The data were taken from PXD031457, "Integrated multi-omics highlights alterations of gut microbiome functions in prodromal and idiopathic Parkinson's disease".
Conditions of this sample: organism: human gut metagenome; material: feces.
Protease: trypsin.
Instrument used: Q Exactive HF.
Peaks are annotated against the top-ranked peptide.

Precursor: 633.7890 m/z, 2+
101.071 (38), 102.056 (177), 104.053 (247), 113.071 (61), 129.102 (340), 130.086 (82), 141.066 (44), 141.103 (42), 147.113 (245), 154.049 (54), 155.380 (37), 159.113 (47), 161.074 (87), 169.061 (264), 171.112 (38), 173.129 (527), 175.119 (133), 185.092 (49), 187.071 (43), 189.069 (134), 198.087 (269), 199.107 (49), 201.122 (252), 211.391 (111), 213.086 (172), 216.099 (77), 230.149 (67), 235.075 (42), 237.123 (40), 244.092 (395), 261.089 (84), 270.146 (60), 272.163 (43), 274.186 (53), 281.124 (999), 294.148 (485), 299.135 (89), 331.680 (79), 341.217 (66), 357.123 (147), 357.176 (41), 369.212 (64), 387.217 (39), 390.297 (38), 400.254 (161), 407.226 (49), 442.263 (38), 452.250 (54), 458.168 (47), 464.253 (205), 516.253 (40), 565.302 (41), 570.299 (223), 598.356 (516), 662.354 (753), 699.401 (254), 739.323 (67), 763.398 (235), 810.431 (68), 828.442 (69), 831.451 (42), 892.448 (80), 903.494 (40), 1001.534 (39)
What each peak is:
y1 147.113
y2 294.148
y4 464.253
y5 565.302
y6 662.354
y6^2+ 331.680
y7 763.398
y8 892.448
b2 187.071
b3 244.092
y1-H2O 129.102
y1-NH3 130.086
y2-CH4SO 230.149
y4-CH4SO 400.254
y6-CH4SO 598.356
y7-CH4SO 699.401
y8-CH4SO 828.442
b2-H2O 169.061
b4-H2O 357.123
a1 102.056
a3 216.099
TGI internal 272.163
TPTG internal 357.176
PTGI internal 369.212
immonium M 104.053
Sequence: EGGMETPTGIM(ox)K (0.99)
Molecular formula: C51H87N13O20S2
Monoisotopic mass: 1265.5632 Da
Precursor error: +0.2 ppm
Matched intensity: 54%
Bond coverage: 9 of 11
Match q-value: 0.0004
Precursor neutral mass: 1265.563 Da